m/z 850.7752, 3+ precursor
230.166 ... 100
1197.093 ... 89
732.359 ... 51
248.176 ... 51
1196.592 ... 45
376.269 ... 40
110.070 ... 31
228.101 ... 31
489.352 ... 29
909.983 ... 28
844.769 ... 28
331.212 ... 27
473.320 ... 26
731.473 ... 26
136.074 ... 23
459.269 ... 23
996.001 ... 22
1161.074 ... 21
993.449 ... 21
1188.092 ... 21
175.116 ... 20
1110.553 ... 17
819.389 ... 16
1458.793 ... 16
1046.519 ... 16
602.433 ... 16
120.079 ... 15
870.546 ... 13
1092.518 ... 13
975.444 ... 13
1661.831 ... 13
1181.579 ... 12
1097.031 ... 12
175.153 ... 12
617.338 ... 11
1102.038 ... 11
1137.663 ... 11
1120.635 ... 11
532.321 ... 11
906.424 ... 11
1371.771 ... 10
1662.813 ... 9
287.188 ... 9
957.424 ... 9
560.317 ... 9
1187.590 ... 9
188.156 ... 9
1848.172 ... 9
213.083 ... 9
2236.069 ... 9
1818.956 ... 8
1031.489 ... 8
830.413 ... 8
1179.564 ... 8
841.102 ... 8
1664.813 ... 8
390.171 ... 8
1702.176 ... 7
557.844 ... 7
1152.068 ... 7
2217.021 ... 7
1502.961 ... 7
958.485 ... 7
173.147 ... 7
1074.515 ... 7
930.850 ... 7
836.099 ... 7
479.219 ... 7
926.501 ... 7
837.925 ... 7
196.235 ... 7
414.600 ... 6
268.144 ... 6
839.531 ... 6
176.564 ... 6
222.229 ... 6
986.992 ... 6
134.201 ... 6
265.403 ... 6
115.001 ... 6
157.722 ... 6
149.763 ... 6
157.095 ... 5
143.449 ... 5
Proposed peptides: {"[TMT6plex]-TQTGDSSSVSSFSYREILK[TMT6plex]": "very strong, 99%"}
Elemental formula: C105[13C]8H182N26[15N]2O38 | Monoisotopic mass: 2549.3379 Da | Error: -13.4 ppm | Intensity explained: 52% | Protein: GRIP1-associated protein 1 (Gripap1, Q8VD04) | Organism: Mus musculus
Fragment assignments:
imm F: 120.079
imm Y: 136.074
whole tag: 230.166
b1: 331.212
y1: 376.269
b2: 459.269
y2: 489.352
a3: 532.321
b3: 560.317
y3: 602.433
b4: 617.338
y4: 731.473
b5: 732.359
b6: 819.389
prec-H2O+++: 844.769
y5-NH3: 870.546
b7: 906.424
y14++: 909.983
y15-H2O++: 958.485
b8-H2O: 975.444
y16-H2O++: 986.992
b8: 993.449
y16++: 996.001
b17++: 1031.489
y17++: 1046.519
b9-H2O: 1074.515
b9: 1092.518
y18-NH3++: 1102.038
y18++: 1110.553
y7-NH3: 1120.635
y7: 1137.663
b10: 1179.564
y9: 1371.771
y10: 1458.793
y14: 1818.956

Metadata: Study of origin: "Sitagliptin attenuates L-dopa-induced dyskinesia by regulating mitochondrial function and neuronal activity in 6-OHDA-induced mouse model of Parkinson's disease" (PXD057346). The sample was obtained from Mus musculus. Recorded for this sample: run type: fraction series; material: striatum; mixed conditions: vehicle + L-dopa and sitagliptin + L-dopa; fraction: fraction 03. Proteins were subjected to digestion with trypsin. Instrument and fragmentation method: Orbitrap Exploris 240, HCD.